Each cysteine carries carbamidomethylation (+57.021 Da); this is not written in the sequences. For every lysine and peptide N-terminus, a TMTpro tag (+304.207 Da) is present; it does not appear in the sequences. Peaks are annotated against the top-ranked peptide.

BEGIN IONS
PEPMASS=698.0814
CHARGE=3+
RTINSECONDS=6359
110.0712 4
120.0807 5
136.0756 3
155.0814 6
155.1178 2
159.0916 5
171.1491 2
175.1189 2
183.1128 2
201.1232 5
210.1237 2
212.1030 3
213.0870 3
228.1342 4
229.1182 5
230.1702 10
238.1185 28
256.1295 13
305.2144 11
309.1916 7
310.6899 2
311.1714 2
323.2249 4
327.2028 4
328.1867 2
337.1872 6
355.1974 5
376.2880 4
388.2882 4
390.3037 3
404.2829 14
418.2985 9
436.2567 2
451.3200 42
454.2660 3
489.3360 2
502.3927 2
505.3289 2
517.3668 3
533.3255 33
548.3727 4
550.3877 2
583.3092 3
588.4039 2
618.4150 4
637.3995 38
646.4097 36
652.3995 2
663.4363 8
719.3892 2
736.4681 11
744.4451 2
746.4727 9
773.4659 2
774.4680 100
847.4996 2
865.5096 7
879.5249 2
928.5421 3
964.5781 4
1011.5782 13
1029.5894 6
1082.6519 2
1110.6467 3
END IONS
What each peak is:
  451.3200 y1+
  637.3995 y2+
  736.4681 y3+
  865.5096 y4+
  964.5781 y5+
  404.2829 b1+
  533.3255 b2+
  646.4097 b3+
  774.4680 b4+
  928.5421 b6+
  1029.5894 b7+
  310.6899 y2-NH3++
  847.4996 y4-H2O+
  1011.5782 b7-H2O+
  1110.6467 b8-H2O+
  376.2880 a1+
  505.3289 a2+
  618.4150 a3+
  746.4727 a4+
  155.0814 PG internal
  183.1128 TV-H2O internal
  201.1232 TV internal
  229.1182 VE internal
  238.1185 PGT-H2O internal
  256.1295 PGT internal
  328.1867 VVE internal
  355.1974 PGTV internal
  454.2660 PGTVV internal
  583.3092 PGTVVE internal
  159.0916 imm(W)
  305.2144 intact tag
Proposed peptides: {"VELQPGTVVEVWK": "secure, 99%"}
Modifications: only the fixed ones; Calculated monoisotopic mass: 2091.2225 Da; Bond coverage: 11 of 12; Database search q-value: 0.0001; Protein: Beta-hexosaminidase subunit beta (Hexb, P20060); Precursor neutral mass: 2091.222 Da; Residues the ladder does not order: P5-G6

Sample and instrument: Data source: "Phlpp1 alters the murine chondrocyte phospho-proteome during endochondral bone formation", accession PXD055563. Biological source: Mus musculus. The sample: material: chondrocytes; extract: total protein (unenriched); fraction: 08. The proteins had been digested by trypsin. The instrument used was Orbitrap Fusion Lumos.